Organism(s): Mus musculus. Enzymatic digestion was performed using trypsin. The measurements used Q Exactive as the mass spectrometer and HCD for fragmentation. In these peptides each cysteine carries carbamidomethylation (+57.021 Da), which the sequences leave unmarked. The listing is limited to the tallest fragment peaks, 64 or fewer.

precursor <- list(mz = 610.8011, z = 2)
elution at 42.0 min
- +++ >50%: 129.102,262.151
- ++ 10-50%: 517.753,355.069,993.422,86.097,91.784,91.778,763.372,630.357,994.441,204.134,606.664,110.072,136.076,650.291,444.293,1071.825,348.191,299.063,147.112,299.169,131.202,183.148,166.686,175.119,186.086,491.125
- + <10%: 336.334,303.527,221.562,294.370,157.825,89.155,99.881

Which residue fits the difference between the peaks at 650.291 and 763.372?
The separation is 113.081, consistent with leucine or isoleucine (L/I) at residue mass 113.084.

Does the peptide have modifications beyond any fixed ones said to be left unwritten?
No reportable modification.

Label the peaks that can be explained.
y(1)+ at 175.119, y(2)+ at 262.151, y(5)+ at 650.291, y(6)+ at 763.372, y(8)+ at 993.422, Imm-L/I at 86.097

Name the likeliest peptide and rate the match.
KVDDIICDSR
Estimated confidence: near certain, 99%

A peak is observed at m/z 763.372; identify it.
That's y(6)+ at m/z 763.372, in other words the last 6 residues (IICDSR), charge 1+.

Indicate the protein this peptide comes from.
Laminin subunit beta-1 (Lamb1, P02469), residues 184 to 193.